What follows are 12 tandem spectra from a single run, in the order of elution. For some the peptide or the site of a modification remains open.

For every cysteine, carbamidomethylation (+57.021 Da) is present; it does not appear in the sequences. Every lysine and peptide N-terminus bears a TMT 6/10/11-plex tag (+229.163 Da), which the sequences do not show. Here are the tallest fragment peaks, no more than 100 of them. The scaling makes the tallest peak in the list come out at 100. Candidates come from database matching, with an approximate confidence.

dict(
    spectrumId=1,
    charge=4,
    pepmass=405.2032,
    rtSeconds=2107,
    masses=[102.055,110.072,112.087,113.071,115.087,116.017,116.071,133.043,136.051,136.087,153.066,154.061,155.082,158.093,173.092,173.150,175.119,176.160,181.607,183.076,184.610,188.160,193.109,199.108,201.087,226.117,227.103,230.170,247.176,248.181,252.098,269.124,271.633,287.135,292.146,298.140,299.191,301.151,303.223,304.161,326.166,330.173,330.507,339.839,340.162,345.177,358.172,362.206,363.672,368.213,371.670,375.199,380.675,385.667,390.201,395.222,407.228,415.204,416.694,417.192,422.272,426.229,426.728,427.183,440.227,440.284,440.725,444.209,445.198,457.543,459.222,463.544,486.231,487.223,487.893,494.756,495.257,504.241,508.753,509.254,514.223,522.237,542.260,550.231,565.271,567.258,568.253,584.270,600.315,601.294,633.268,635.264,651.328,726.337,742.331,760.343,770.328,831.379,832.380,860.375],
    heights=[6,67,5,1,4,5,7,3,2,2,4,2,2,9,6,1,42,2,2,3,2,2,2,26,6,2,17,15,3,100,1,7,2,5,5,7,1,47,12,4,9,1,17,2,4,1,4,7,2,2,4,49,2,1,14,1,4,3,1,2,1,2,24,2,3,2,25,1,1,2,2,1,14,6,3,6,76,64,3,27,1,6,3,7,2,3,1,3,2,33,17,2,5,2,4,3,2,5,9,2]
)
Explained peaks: no ion series assigned
Peptide candidates: unassigned
Precursor neutral mass: 1616.784 Da

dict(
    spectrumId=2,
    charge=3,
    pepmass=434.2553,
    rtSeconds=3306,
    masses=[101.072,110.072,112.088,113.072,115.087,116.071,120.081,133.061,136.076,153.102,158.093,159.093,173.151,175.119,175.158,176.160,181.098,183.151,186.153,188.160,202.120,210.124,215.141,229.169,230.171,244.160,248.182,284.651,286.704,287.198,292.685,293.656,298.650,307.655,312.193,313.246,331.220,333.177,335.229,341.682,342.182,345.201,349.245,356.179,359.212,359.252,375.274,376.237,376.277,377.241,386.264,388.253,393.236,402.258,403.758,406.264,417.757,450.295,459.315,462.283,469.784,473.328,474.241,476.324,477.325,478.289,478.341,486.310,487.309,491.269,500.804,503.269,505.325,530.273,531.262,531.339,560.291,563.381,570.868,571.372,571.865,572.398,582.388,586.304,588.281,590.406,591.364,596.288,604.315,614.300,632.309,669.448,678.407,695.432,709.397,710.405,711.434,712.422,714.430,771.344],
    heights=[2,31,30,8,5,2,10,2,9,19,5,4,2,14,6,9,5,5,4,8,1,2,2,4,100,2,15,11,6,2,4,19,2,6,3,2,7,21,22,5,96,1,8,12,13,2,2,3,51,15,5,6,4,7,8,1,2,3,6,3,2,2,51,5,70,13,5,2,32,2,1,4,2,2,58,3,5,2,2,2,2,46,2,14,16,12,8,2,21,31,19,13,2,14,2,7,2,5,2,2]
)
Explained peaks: no ion series assigned
Peptide candidates: not identified
Precursor neutral mass: 1299.744 Da

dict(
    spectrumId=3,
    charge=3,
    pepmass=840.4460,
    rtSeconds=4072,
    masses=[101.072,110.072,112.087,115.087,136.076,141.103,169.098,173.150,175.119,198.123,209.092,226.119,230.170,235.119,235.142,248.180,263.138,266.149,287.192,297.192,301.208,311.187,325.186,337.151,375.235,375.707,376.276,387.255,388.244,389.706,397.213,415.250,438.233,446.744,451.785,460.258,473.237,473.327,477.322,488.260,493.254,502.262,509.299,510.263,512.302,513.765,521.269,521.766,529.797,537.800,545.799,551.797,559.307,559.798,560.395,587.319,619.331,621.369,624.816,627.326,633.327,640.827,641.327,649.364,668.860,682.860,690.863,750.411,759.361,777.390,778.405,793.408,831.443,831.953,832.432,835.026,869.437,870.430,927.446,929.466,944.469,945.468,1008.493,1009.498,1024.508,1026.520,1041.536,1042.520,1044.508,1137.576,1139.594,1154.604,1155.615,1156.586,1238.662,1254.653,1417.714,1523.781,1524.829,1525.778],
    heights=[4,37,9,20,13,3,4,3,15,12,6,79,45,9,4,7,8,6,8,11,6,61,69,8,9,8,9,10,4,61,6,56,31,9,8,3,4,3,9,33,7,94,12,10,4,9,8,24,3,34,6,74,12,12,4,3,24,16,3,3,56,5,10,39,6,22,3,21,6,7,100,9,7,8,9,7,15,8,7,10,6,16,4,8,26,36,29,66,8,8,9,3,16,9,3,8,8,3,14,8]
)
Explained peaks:
y1 +R 175.119
y3 +LS 375.235
y5 +EE 633.327
y8 +P(+15.99)AQ 945.468
y8 2+ 473.237
y9 +P 1042.520
y9 2+ 521.766
y10 +L 1155.615
y11 +V 1254.653
y12 +Y 1417.714
b1 +G 287.192
b2 +Q 415.250
b3 +P 512.302
b4 +H 649.364
b4 2+ 325.186
b5 +E 778.405
b5 2+ 389.706
b6 2+ +P 438.233
b7 2+ +Q 502.262
b8 2+ +V 551.797
b10 2+ +YV 682.860
y8-H2O 927.446
y9-H2O 1024.508
y10-H2O 1137.576
y11-NH3 2+ 619.331
b7-H2O 2+ 493.254
b9-NH3 2+ 624.816
a2 387.255
a4 621.369
a5 750.411
int. QP-CO 198.123
int. QP 226.119
int. PH 235.119
int. VY-CO 235.142
int. VY 263.138
int. PQVYV 587.319
immonium Q 101.072
immonium H 110.072
immonium R-NH3 112.087
immonium Y 136.076
intact tag 230.170
Peptide candidates:
1. GQPHEPQVYVLPP(+15.99)AQEELSR (65%)
2. none of these (35%)
Precursor neutral mass: 2518.316 Da

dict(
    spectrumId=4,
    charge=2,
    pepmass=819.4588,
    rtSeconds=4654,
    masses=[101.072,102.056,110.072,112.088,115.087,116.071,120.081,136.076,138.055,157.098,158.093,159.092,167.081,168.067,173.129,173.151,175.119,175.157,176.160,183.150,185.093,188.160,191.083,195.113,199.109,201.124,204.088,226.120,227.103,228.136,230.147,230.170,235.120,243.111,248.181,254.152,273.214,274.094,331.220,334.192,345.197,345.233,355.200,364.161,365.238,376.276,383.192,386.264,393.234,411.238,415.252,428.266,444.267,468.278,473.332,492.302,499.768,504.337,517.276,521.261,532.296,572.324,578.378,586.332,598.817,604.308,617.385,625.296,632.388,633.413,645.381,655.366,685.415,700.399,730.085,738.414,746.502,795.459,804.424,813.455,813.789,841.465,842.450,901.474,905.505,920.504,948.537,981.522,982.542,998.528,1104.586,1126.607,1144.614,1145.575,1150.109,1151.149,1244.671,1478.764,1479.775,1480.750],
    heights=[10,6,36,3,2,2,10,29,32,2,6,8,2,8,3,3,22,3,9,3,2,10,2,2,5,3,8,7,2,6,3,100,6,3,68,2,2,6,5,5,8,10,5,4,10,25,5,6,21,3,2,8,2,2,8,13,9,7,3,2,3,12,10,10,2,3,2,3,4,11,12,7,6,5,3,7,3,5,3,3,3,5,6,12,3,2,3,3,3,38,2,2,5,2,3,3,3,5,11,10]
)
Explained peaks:
y1 +K 376.276
y2 +Q 504.337
y3 +Q 632.388
y4 +Y 795.459
y6 +YW 1144.614
b1 +Y 393.234
b2 +V 492.302
b3 +Y 655.366
a1 365.238
immonium Q 101.072
immonium Y 136.076
immonium W 159.092
intact tag 230.170
Peptide candidates:
1. YVYWYQQK picked at isotope +2 (90%)
Molecular formula: C75[13C]8H116N14[15N]2O18 | Intensity explained: 29% | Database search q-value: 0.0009 | Precursor neutral mass: 1636.903 Da (M+2 peak) | Order not fixed by the main ion series: none

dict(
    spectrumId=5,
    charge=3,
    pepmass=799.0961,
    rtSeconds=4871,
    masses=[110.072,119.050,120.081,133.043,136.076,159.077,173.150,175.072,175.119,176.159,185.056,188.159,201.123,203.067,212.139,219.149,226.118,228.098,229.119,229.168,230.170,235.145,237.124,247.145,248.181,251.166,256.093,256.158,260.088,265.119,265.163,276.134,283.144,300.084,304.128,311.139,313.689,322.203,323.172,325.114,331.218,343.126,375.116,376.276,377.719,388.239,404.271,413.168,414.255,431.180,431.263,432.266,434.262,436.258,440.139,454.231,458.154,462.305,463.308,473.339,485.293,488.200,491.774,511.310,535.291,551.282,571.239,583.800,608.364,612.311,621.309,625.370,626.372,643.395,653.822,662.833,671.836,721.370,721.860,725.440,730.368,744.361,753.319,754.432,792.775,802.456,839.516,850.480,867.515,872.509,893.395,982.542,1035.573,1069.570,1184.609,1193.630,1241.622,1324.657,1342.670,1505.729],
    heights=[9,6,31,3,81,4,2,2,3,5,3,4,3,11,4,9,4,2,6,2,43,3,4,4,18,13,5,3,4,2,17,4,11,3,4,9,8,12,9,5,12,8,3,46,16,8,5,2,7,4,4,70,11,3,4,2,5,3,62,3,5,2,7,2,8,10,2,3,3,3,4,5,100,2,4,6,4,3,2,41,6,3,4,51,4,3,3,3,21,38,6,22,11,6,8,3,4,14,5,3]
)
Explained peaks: no ion series assigned
Peptide candidates: unknown
Precursor neutral mass: 2394.266 Da

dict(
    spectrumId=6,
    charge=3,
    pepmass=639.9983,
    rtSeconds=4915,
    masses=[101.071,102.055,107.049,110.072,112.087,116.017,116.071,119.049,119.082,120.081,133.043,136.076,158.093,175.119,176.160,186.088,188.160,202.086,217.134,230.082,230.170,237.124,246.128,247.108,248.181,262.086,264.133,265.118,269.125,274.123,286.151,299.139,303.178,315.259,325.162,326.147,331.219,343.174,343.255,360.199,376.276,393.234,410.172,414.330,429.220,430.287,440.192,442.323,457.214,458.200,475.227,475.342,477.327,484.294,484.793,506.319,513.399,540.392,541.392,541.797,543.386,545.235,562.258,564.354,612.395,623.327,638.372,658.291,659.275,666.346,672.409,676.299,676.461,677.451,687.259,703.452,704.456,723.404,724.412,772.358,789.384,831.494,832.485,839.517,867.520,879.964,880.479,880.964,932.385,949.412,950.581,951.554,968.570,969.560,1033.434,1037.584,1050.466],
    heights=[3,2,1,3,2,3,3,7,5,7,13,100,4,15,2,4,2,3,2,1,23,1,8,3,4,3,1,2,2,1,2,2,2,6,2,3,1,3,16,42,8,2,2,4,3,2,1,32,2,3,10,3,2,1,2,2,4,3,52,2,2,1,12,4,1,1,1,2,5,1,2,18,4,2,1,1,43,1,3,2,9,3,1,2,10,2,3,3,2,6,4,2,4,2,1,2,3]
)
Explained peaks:
y1 +R 175.119
y2 +Q 303.178
y3 +G 360.199
y4 +N(+0.98) 475.227
y5 +S 562.258
y6 +N 676.299
y7 +L 789.384
y8 +C 949.412
y9 +T 1050.466
b1 +L 343.255
b2 +V 442.323
b3 +V 541.392
b4 +Y 704.456
b5 +Y 867.520
b6 +T 968.570
y1-NH3 158.093
y2-NH3 286.151
y3-NH3 343.174
y4-H2O 457.214
y4-NH3 458.200
y5-NH3 545.235
y6-H2O 658.291
y6-NH3 659.275
y7-NH3 772.358
y8-NH3 932.385
y9-NH3 1033.434
a1 315.259
a2 414.330
a3 513.399
a4 676.461
int. GQ 186.088
int. YT-CO 237.124
int. CL-CO 246.128
int. YT-H2O 247.108
int. TC 262.086
int. YT 265.118
int. CL 274.123
immonium Q 101.071
immonium R-NH3 112.087
immonium C(cam) 133.043
immonium Y 136.076
intact tag 230.170
Peptide candidates:
1. LVVYYTCLNSN(+0.98)GQR picked at isotope +1 (90%)
Molecular formula: C81[13C]4H134N21[15N]O26S | Intensity explained: 78% | Precursor neutral mass: 1916.973 Da (M+1 peak) | Order not fixed by the main ion series: none

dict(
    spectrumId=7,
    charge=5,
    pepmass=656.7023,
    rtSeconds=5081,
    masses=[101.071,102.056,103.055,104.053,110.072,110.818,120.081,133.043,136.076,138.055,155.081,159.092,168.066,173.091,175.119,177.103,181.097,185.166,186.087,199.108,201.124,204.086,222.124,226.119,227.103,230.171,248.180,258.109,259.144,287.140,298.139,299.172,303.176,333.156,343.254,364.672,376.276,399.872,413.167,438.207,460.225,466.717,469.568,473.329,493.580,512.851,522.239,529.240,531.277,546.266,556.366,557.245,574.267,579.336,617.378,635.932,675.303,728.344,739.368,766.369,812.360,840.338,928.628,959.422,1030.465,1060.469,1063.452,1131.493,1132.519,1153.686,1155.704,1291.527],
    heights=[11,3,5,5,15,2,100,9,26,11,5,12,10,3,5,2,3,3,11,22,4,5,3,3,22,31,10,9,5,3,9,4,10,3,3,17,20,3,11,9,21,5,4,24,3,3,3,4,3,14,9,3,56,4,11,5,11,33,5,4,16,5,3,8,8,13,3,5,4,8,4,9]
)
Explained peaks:
y1 +R 175.119
y2 +Q 303.176
y4 +NE 546.266
y5 +E 675.303
y6 +H 812.360
y7 +F 959.422
y8 +A 1030.465
y10 +CT 1291.527
y14 2+ 840.338
y16 3+ +PE 635.932
b2 +DD 460.225
b3 +N 574.267
b5 +PG 728.344
b8 +FGQ 1060.469
y4-NH3 529.240
b3-NH3 557.245
int. PG 155.081
int. TA 173.091
int. TP-H2O 181.097
int. GQ 186.087
int. TP 199.108
int. VT 201.124
int. PE 227.103
int. EQ 258.109
int. PEA 298.139
int. GQL 299.172
int. FGQ 333.156
int. PEAD 413.167
immonium Q 101.071
immonium E 102.056
immonium M 104.053
immonium H 110.072
immonium F 120.081
immonium C(cam) 133.043
intact tag 230.171
Peptide candidates:
1. DDNPGFGQLVTPEADAMCTAFHENEQR picked at isotope +1 (99%)
Molecular formula: C135[13C]4H209N38[15N]O49S2 | Intensity explained: 66% | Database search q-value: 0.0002 | Precursor neutral mass: 3278.475 Da (M+1 peak) | Order not fixed by the main ion series: D1-D2, P4-G5, F6-Q8, L9-T11, P12-E13, A14-M17, C18-T19, N24-E25

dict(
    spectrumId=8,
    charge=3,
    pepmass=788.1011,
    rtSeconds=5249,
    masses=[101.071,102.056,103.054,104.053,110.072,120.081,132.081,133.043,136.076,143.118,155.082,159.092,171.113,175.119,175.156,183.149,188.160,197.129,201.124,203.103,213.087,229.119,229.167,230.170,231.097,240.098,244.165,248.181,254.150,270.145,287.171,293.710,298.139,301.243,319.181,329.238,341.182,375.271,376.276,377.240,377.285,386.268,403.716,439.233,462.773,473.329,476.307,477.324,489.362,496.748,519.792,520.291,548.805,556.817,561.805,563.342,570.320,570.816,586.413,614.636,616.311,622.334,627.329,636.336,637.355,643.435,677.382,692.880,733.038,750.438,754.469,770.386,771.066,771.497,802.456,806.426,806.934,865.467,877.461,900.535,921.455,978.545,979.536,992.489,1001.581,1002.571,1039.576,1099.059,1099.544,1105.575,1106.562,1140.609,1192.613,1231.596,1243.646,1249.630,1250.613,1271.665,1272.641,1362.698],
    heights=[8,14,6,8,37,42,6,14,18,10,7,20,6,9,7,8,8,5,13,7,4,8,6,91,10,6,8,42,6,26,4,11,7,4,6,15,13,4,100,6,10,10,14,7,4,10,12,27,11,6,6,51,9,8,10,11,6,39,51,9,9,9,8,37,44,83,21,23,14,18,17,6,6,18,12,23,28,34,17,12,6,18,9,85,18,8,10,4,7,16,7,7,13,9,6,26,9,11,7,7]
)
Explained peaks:
y1 +K 376.276
y2 +T 477.324
y3 +C 637.355
y3 2+ 319.181
y4 +I 750.438
y5 +D 865.467
y6 +L 978.545
b1 +R 386.268
b6 2+ 462.773
b7 +N(+0.98) 1039.576
b7 2+ 520.291
b8 2+ +T 570.816
b9 +M 1271.665
b9 2+ 636.336
b10 2+ +I 692.880
b12 2+ +LD 806.934
b8-H2O 2+ 561.805
b9-H2O 2+ 627.329
immonium Q 101.071
immonium E 102.056
immonium M 104.053
immonium C(cam) 133.043
intact tag 230.170
Peptide candidates:
1. RPQEALN(+0.98)TMILDICTK (95%)
Molecular formula: C96[13C]8H178N24[15N]2O31S2 | Intensity explained: 37% | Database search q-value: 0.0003 | Precursor neutral mass: 2361.281 Da | Order not fixed by the main ion series: P2-L6

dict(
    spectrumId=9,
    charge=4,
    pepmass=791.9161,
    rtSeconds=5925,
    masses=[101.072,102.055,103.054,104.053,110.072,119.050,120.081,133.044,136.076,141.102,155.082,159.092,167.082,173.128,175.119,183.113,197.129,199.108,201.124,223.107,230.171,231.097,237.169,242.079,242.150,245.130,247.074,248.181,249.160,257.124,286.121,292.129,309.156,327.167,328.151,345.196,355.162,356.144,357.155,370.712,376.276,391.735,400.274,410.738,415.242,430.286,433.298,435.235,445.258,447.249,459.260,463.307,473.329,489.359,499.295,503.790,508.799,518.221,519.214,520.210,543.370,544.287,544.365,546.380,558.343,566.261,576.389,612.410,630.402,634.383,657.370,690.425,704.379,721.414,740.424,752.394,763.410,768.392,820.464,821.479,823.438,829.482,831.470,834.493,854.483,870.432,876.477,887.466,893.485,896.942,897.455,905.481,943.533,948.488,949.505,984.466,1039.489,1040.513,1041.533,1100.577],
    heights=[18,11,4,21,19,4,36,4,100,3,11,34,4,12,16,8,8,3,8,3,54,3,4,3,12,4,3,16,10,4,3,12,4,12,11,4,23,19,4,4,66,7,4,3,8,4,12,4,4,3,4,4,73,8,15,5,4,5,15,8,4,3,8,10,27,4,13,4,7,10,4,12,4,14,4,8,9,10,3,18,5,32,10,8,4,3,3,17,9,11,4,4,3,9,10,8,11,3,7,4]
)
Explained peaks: no ion series assigned
Peptide candidates: no confident match
Precursor neutral mass: 3163.635 Da

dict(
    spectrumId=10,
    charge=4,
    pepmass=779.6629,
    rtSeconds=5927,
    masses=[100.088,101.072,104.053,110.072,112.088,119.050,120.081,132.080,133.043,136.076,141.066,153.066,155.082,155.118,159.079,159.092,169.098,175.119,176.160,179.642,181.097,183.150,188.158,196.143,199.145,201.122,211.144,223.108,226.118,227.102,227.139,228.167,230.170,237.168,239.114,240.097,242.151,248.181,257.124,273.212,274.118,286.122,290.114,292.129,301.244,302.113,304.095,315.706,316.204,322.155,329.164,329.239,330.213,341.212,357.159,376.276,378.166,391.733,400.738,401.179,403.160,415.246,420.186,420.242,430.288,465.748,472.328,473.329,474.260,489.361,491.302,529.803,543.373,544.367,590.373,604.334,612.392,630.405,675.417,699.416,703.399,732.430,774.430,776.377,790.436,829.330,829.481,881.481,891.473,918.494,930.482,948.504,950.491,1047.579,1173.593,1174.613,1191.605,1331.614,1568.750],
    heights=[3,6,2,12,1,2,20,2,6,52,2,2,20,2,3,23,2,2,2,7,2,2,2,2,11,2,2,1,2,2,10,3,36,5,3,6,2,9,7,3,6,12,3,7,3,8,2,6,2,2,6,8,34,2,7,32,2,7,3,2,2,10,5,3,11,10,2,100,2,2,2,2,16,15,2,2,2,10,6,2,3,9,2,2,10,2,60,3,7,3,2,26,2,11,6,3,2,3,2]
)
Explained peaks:
y1 +K 376.276
y2 +P 473.329
y2 2+ 237.168
y3 +A 544.367
y5 +GM 732.430
y6 +P 829.481
y6 2+ 415.246
b1 +V 329.239
b2 +T 430.288
b3 +I 543.373
b4 +S 630.405
b5 +C 790.436
b6 +T 891.473
b7 +G 948.504
b4-H2O 612.392
a1 301.244
int. TG-H2O 141.066
int. PG 155.082
int. TG 159.079
int. AP 169.098
int. IP-CO 183.150
int. IS 201.122
int. IP 211.144
int. QI 242.151
int. QQ 257.124
int. PGM 286.122
int. YQ 292.129
int. PGMA 357.159
int. YQQ 420.186
immonium Q 101.072
immonium M 104.053
immonium C(cam) 133.043
immonium Y 136.076
immonium W 159.092
intact tag 230.170
Peptide candidates:
1. VTISCTGISTYVGWYQQIPGMAPK (80%)
2. VTISCTGVGSYVDWYQQIPGMAPK (5%)
Different peptides fit this precursor.
Precursor neutral mass: 3114.622 Da

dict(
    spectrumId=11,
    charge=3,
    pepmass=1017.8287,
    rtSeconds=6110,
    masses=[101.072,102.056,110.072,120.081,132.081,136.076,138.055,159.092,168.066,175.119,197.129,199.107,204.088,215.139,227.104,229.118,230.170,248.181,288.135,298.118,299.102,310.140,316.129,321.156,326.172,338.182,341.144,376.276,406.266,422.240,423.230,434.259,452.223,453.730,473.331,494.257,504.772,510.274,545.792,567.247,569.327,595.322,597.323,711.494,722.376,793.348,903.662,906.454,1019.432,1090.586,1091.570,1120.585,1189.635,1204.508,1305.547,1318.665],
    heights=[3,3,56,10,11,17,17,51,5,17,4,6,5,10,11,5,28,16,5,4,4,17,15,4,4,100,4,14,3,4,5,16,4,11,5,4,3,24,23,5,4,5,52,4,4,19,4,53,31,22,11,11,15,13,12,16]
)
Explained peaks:
y1 +R 175.119
y2 +Y 338.182
y3 +N 452.223
y4 +N(+0.98) 567.247
y6 +PE 793.348
y8 +PE 1019.432
y10 +GQ 1204.508
y11 +T 1305.547
b2 +GF 434.259
b3 +Y 597.323
b6 +PPD 906.454
b8 +IA 1090.586
b9 +V 1189.635
b10 +E 1318.665
y2-NH3 321.156
a2 406.266
a3 569.327
int. IT-H2O 197.129
int. PE-CO 199.107
int. IT 215.139
int. PE 227.104
int. DI 229.118
int. EW-CO 288.135
int. EW-H2O 298.118
int. PPD 310.140
int. EW 316.129
int. PDI 326.172
int. PPDIA 494.257
immonium Q 101.072
immonium E 102.056
immonium F 120.081
immonium Y 136.076
immonium W 159.092
intact tag 230.170
Peptide candidates:
1. GFYPPDIAVEWEITGQPEPEN(+0.98)NYR (55%)
2. GFYPPDIAVEWEITGQPEPENN(+0.98)YR (45%)
Localization is not certain.
Precursor neutral mass: 3050.464 Da

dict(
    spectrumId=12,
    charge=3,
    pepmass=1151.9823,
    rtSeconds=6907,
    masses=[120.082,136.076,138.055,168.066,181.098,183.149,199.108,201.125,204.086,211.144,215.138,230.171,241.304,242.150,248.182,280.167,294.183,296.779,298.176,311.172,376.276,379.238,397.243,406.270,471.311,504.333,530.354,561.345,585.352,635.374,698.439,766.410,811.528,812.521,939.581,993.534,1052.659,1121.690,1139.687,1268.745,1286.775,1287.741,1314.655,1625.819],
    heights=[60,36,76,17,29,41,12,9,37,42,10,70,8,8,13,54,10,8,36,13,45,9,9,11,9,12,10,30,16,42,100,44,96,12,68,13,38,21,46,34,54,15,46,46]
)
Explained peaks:
y1 +K 376.276
y2 +Q 504.333
y3 +M 635.374
y4 +M 766.410
y6 +NI 993.534
y9 +GTY 1314.655
b2 +LQ 471.311
b4 +GG 585.352
b5 +L 698.439
b6 +I 811.528
b7 +Q 939.581
b8 +L 1052.659
b9 +S 1139.687
b10 +F 1286.775
b9-H2O 1121.690
b10-H2O 1268.745
int. PT-H2O 181.098
int. PT 199.108
int. TL 215.138
int. IQ 242.150
immonium F 120.082
immonium Y 136.076
intact tag 230.171
Peptide candidates:
1. LQGGLIQLSFP(+15.99)LSVEPTLGTYNIMMQK picked at isotope +1 (45%)
2. LQGGLIQLSFPLSVEP(+15.99)TLGTYNIMMQK picked at isotope +1 (45%)
Localization is not certain.
Precursor neutral mass: 3452.925 Da (M+1 peak)

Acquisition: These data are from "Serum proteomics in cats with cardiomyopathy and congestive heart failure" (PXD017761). The material is from Felis catus. The sample: material: serum. The proteins underwent trypsin digestion. Source instrument: Q Exactive.